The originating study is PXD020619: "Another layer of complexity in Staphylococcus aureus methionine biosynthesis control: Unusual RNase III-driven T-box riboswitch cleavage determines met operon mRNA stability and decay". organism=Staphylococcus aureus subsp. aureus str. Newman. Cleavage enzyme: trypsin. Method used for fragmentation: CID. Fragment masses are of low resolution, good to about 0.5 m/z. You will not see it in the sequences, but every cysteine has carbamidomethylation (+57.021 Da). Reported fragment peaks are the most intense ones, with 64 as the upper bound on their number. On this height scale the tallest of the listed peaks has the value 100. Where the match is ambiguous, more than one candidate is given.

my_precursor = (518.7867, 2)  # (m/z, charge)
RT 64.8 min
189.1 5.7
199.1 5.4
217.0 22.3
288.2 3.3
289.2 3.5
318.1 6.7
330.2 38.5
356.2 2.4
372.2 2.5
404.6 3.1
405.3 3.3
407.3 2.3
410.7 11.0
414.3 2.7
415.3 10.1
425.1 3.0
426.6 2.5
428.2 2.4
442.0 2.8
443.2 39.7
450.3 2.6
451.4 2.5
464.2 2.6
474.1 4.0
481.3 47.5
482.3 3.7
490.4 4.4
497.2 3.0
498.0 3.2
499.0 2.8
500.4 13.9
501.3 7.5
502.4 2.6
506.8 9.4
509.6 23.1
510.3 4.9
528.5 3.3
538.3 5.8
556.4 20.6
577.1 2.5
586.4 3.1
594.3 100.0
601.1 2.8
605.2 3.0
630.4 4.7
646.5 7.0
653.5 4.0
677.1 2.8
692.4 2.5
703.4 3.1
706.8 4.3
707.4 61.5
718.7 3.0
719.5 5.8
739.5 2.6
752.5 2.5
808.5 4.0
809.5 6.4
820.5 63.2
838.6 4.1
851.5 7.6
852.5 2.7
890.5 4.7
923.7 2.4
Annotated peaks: 594.3 y_5; 820.5 y_7; 707.4 y_6; 481.3 y_4; 443.2 b_4; 330.2 b_3; 509.6 precursor-H2O++; 217.0 b_2; 556.4 b_5; 410.7 y_7++; 415.3 a_4; 318.1 y_3; 719.5 b_6; 538.3 b_5-H2O; 189.1 a_2; 199.1 b_2-H2O; 890.5 b_8; 482.3 y_4 M+1; 464.2 y_4-NH3
First choice: SELIIYNGK, 99%
Mods: none
Formula: C47H77N11O15
Theoretical neutral mass: 1035.5601 Da
Backbone bonds with an ion: 6 of 8
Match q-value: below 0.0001
Protein match: N-acetylglucosamine-6-phosphate deacetylase (nagA, A0A0H3K7G5)
Protein positions: 2-10